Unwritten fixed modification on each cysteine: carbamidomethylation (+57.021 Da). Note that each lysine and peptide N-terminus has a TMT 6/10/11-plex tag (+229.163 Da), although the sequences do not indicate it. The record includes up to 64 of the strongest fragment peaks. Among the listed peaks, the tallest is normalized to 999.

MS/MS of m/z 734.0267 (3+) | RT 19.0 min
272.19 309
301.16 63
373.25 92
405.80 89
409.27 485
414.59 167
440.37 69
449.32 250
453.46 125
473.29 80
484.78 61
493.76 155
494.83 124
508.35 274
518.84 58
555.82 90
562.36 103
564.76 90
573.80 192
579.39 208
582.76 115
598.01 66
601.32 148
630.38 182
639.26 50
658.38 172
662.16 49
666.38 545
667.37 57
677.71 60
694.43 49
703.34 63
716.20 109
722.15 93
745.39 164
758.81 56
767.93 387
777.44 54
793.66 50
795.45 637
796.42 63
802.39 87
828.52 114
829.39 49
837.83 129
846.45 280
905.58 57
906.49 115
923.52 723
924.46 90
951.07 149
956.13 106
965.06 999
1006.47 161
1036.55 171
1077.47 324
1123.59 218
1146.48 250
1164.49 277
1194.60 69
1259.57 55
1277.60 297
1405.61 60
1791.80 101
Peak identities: 272.19 -> y2+; 301.16 -> b3++; 373.25 -> b5++; 409.27 -> y3+; 473.29 -> b2+; 508.35 -> y4+; 518.84 -> y9++; 562.36 -> y10++ or y5-NH3+; 573.80 -> b9-H2O++; 579.39 -> y5+; 582.76 -> b9++; 598.01 -> y11++; 601.32 -> b3+; 630.38 -> a4+ or b10-H2O++; 639.26 -> b10++; 658.38 -> b4+; 666.38 -> y6+; 667.37 -> y6+ isotope; 677.71 -> y12++; 694.43 -> b11-H2O++; 703.34 -> b11++; 745.39 -> b5+; 758.81 -> b12-H2O++; 767.93 -> b12++; 777.44 -> y7-H2O+; 795.45 -> y7+; 796.42 -> y7+ isotope; 802.39 -> b13-H2O++; 828.52 -> b6-H2O+; 837.83 -> b14-H2O++; 846.45 -> b6+; 905.58 -> y8-H2O+; 906.49 -> y8-NH3+; 923.52 -> y8+; 924.46 -> y8+ isotope; 956.13 -> b16-H2O++; 965.06 -> b16++; 1006.47 -> b7+; 1036.55 -> y9+; 1077.47 -> b8+; 1123.59 -> y10+; 1146.48 -> b9-H2O+; 1164.49 -> b9+; 1194.60 -> y11+; 1259.57 -> b10-H2O+; 1277.60 -> b10+; 1405.61 -> b11+; 1791.80 -> b15+
Proposed peptides:
  NEQGSTCASLQESAVHPR (prob. 0.99)
PTMs: only the fixed ones
Formula: C86[13C]4H147N28[15N]O33S
Theoretical neutral mass: 2199.0541 Da
Intensity explained: 85%
Backbone bonds with an ion: 15 of 17
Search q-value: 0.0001
From protein: Isoform 3 of Drebrin-like protein (DBNL, Q9UJU6-3)
Residues: 250-267
Species: Homo sapiens
Precursor neutral mass: 2199.058 Da
Order taken from the database: N1-E2, P17-R18

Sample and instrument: Derived from Homo sapiens. Sample conditions: run type: fraction series; strain: Jurkat; material: cells; health: T-cell acute lymphoblastic leukemia cell line; time: 4 hours; tmt channels: vehicle (DMSO) x3, ALV1 1 µM, ALV2 1 µM; fraction: 6. Cleaved with trypsin. MS/MS on Orbitrap Fusion Lumos, fragmentation by CID. Fragment tolerance: 0.5 m/z.